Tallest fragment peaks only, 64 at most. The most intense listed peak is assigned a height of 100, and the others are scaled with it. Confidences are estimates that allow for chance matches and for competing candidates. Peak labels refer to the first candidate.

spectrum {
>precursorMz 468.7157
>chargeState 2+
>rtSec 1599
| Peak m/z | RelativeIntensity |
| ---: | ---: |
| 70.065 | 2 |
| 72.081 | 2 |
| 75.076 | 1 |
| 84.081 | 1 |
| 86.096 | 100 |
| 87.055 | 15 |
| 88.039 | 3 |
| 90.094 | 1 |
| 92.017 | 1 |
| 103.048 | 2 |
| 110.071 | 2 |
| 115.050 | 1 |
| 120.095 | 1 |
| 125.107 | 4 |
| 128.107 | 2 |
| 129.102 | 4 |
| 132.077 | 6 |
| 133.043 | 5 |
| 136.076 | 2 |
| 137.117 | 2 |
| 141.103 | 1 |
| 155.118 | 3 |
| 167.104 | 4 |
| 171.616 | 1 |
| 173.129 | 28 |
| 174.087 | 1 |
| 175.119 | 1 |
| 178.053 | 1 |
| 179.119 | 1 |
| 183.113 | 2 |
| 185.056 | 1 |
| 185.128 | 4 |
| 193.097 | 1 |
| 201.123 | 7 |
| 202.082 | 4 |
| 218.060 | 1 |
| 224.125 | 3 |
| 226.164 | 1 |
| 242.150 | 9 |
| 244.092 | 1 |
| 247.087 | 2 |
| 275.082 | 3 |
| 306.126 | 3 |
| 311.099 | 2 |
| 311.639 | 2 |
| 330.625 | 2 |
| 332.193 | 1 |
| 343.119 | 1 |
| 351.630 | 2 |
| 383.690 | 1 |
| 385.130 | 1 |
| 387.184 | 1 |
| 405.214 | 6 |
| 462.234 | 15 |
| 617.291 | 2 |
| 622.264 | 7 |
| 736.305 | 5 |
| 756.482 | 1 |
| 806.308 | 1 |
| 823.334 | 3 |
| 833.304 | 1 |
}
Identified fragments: 86.096 [imm(L/I)], 87.055 [imm(N)], 133.043 [imm(C(cam))], 136.076 [imm(Y)], 173.129 [a2], 174.087 [internal SN-28], 183.113 [b2-18], 185.128 [y1], 201.123 [b2], 202.082 [internal SN], 218.060 [internal C[Carbamidomethyl]G], 242.150 [y2], 247.087 [internal NC[Carbamidomethyl]-28], 275.082 [internal NC[Carbamidomethyl]], 311.639 [y5^2+], 405.214 [y3], 462.234 [y4], 622.264 [y5], 736.305 [y6], 806.308 [y7-17], 823.334 [y7]
Possible sequences:
1) LSNC[Carbamidomethyl]GYGR[Label:13C(6)15N(4)]: 99%
Theoretical neutral mass: 935.4159 Da | Error: +1.0 ppm | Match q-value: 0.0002 | Source protein: Protein PRRC2B (PRRC2B, Q5JSZ5) | Protein positions: 1209-1216 | Species: Homo sapiens

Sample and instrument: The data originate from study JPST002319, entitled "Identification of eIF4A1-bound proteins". The material is from Homo sapiens. Sample details: strain: HEK293; material: cells; extract: streptavidin pulldown; silac mix: light naive cells vs heavy SBP-tagged eIF4A1-expressing cells. Proteolysis: trypsin. Instrument: Q Exactive.